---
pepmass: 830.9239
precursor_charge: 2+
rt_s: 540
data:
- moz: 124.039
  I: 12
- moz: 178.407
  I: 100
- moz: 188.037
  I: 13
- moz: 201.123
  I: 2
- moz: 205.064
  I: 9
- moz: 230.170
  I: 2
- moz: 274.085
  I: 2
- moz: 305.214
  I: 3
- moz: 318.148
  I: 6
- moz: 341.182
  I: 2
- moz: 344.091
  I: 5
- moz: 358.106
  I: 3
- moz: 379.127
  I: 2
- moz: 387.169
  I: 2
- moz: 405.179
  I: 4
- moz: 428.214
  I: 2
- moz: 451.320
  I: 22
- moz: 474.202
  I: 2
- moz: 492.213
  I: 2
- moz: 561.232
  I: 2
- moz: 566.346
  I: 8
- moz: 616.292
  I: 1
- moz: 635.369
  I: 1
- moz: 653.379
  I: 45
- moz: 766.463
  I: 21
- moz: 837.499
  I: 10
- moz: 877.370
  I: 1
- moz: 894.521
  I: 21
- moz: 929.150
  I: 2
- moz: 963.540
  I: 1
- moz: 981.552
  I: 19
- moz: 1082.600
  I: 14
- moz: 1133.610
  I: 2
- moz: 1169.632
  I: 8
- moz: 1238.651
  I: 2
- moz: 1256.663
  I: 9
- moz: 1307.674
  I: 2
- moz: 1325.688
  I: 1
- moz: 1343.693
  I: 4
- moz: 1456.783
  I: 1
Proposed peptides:
* GM(ox)LSSSTSGAISDK(tmtpro)	99%
Modifications: oxidation on M2 and a TMTpro tag on K14 | Elemental formula: C61[13C]7H118N16[15N]2O27S | Monoisotopic mass: 1659.8310 Da | Mass error: +1.3 ppm | Explained intensity: 61%
Fragment ions: internal LS = 201.123, b_2 = 205.064, intact tag = 305.214, b_3 = 318.148, b_4-CH4SO = 341.182, b_4-H2O = 387.169, b_4 = 405.179, b_5-CH4SO = 428.214, y_1 = 451.320, b_5-H2O = 474.202, b_5 = 492.213, b_6-H2O = 561.232, y_2 = 566.346, b_7-CH4SO = 616.292, y_3-H2O = 635.369, y_3 = 653.379, y_4 = 766.463, y_5 = 837.499, b_10-H2O = 877.370, y_6 = 894.521, y_7-H2O = 963.540, y_7 = 981.552, y_8 = 1082.600, y_9 = 1169.632, y_10-H2O = 1238.651, y_10 = 1256.663, y_11-H2O = 1325.688, y_11 = 1343.693, y_12 = 1456.783

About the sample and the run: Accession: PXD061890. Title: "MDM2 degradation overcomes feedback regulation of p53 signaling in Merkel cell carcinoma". Sample organism: Homo sapiens. The peptides result from digestion with trypsin. Note that the data were acquired on Orbitrap Fusion Lumos with HCD fragmentation.